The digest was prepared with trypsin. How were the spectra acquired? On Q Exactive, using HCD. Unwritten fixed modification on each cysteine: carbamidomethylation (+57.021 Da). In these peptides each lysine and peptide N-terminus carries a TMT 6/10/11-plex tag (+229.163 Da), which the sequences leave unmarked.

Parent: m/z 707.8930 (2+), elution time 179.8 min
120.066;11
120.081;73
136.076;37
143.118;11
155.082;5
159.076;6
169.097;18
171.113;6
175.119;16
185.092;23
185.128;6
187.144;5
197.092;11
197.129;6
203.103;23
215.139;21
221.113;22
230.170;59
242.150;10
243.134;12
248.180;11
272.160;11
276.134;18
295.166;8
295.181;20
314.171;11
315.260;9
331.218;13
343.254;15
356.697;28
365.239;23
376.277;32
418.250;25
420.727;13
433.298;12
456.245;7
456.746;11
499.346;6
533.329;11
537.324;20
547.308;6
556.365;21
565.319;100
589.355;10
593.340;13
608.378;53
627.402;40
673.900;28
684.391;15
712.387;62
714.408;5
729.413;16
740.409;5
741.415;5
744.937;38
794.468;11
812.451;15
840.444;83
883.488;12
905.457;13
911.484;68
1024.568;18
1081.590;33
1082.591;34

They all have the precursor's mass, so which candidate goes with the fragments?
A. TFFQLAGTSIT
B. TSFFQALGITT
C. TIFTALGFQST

It's B: TSFFQALGITT.

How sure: almost certain
Interpreted peaks:
ion	m/z
b3	565.319
b5	840.444
imm F	120.081
b6	911.484
b4	712.387
whole tag	230.170
b8 13C	1082.591
b8	1081.590
b2	418.250
y2-H2O	203.103
y2	221.113
IT internal	215.139
a3	537.324
b7	1024.568
FQ internal	276.134
a5	812.451
a4	684.391
b1	331.218
a6	883.488
GIT internal	272.160
y1	120.066
LG-CO internal	143.118
ALG internal	242.150
IT-H2O internal	197.129
b3-H2O	547.308
LG internal	171.113
AL internal	185.128
IT-CO internal	187.144